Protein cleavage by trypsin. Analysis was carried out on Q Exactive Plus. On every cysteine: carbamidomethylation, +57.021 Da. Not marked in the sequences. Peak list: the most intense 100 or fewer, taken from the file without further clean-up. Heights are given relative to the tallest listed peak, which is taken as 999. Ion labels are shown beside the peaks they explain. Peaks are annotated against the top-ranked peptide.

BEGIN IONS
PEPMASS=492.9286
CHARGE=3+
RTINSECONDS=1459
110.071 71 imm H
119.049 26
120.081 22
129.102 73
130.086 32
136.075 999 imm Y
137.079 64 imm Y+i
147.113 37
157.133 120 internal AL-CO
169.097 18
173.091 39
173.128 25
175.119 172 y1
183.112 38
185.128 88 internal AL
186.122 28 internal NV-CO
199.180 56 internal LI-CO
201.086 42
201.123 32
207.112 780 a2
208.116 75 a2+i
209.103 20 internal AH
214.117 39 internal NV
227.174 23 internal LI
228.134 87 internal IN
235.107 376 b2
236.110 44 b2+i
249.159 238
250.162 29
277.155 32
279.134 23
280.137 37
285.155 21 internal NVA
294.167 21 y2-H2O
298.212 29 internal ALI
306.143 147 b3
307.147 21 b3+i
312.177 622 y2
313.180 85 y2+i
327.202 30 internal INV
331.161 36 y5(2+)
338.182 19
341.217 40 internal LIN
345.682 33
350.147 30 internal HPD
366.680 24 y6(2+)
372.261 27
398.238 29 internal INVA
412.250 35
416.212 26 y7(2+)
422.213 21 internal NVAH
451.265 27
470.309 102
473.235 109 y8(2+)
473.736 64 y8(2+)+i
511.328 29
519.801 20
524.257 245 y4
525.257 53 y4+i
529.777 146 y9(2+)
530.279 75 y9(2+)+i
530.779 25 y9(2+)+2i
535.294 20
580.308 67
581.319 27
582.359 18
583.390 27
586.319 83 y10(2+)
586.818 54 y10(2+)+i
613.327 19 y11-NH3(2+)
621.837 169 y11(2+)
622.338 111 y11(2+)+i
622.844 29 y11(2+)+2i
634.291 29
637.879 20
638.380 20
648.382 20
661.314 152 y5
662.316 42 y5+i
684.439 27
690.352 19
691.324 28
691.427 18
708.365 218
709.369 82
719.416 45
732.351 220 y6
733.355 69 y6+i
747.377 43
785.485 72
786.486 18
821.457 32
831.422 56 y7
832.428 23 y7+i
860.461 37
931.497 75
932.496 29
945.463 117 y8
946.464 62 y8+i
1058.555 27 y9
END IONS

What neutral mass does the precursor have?
Applying (m/z − 1.00728) × 3 yields 1475.764 Da.

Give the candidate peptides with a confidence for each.
AYALINVAHPDHR
Reliability: 0.99
Runners-up: none

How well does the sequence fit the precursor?
Referenced to the computed m/z of 492.9284, the error is +0.4 ppm.

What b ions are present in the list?
b2 and b3.

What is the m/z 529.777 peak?
The peak at m/z 529.777 is y9(2+): the last 9 residues (INVAHPDHR), charge 2+.

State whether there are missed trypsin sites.
None were missed.